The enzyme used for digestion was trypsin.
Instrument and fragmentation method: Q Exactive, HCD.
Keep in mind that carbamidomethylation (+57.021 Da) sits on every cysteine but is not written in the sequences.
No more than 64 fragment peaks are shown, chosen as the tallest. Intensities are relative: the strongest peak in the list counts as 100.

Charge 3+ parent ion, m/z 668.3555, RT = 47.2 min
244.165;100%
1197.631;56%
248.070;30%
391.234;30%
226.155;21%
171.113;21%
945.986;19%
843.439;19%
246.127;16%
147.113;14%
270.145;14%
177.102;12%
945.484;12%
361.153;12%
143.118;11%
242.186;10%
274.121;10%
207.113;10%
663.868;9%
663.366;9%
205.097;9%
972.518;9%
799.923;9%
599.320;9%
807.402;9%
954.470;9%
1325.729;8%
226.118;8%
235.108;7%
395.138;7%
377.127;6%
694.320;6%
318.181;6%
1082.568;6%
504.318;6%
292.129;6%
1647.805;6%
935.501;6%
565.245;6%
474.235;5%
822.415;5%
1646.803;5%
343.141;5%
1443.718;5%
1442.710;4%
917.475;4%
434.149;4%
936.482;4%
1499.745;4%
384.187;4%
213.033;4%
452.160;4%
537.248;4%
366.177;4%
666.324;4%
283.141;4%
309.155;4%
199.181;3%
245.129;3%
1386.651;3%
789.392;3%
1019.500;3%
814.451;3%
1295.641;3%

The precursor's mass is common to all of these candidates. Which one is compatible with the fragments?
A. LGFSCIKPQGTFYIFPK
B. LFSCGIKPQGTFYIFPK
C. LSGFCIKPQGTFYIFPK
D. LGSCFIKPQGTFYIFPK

Select A (LGFSCIKPQGTFYIFPK). b and y ions with a match: 17 for A, 13 for B, 14 for C and 14 for D.

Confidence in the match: 0.99
Explained peaks: {"244.165": "y2", "1197.631": "y10", "248.070": "internal-SC", "391.234": "y3", "226.155": "y2-18", "171.113": "b2", "945.986": "y16(2+) isotope", "843.439": "y14(2+)", "246.127": "internal-CI-28", "147.113": "y1", "177.102": "internal-GF-28", "945.484": "y16(2+)", "361.153": "internal-SCI", "143.118": "a2", "242.186": "internal-IK", "274.121": "internal-CI", "207.113": "internal-FS-28", "663.868": "y11(2+) isotope", "663.366": "y11(2+)", "205.097": "internal-GF", "972.518": "y8", "799.923": "y13(2+)", "599.320": "y10(2+)", "1325.729": "y11", "226.118": "internal-PQ", "235.108": "internal-FS", "395.138": "internal-FSC", "377.127": "internal-FSC-18", "694.320": "internal-PQGTFY", "318.181": "b3", "1082.568": "y9-18", "504.318": "y4", "292.129": "internal-GFS", "565.245": "b5", "343.141": "internal-SCI-18", "936.482": "y16-18(2+)", "1499.745": "b13", "384.187": "internal-PQGT", "452.160": "internal-GFSC", "537.248": "a5", "283.141": "internal-PQG", "245.129": "internal-FP", "789.392": "b7-17", "814.451": "y6"}